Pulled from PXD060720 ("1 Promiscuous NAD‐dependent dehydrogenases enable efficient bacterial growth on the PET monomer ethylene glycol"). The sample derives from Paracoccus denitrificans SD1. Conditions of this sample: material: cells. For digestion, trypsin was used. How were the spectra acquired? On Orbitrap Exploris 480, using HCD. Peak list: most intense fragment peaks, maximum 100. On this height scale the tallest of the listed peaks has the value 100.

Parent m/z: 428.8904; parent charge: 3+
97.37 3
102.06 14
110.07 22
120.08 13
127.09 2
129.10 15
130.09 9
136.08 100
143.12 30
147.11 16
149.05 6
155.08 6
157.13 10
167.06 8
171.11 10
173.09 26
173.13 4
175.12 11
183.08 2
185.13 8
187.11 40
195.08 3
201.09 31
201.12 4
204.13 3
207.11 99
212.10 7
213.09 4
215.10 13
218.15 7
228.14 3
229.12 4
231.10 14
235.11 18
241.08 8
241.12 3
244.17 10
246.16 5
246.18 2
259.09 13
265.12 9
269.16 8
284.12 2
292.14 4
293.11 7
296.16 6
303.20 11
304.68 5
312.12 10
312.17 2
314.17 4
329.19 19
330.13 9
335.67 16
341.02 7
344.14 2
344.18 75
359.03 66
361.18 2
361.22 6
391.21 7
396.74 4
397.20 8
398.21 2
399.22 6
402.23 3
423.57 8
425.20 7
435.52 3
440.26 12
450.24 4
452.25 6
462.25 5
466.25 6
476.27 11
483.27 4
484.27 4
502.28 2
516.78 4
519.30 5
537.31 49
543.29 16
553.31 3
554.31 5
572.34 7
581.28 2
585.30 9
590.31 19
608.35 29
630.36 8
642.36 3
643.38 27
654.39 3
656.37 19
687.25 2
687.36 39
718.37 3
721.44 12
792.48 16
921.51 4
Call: AYEEALAPHGVK - 99%
Mods: none | Error: -1.3 ppm | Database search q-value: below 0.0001 | Source protein: Glutamate 5-kinase (proB, A1B9C7) | Location: 92-103 | Order taken from the database: A1-Y2
Fragment matches: [(147.11, "y_1"), (246.18, "y_2"), (303.20, "y_3"), (440.26, "y_4"), (537.31, "y_5"), (269.16, "y_5^2+"), (608.35, "y_6"), (304.68, "y_6^2+"), (721.44, "y_7"), (361.22, "y_7^2+"), (792.48, "y_8"), (396.74, "y_8^2+"), (921.51, "y_9"), (235.11, "b_2"), (129.10, "y_1-H2O"), (130.09, "y_1-NH3"), (296.16, "y_6-NH3^2+"), (452.25, "y_9-H2O^2+"), (516.78, "y_10-H2O^2+"), (207.11, "a_2"), (292.14, "PHG internal"), (312.12, "EEA-H2O internal"), (314.17, "EAL internal"), (330.13, "EEA internal"), (391.21, "PHGV internal"), (102.06, "E immonium"), (110.07, "H immonium"), (136.08, "Y immonium")]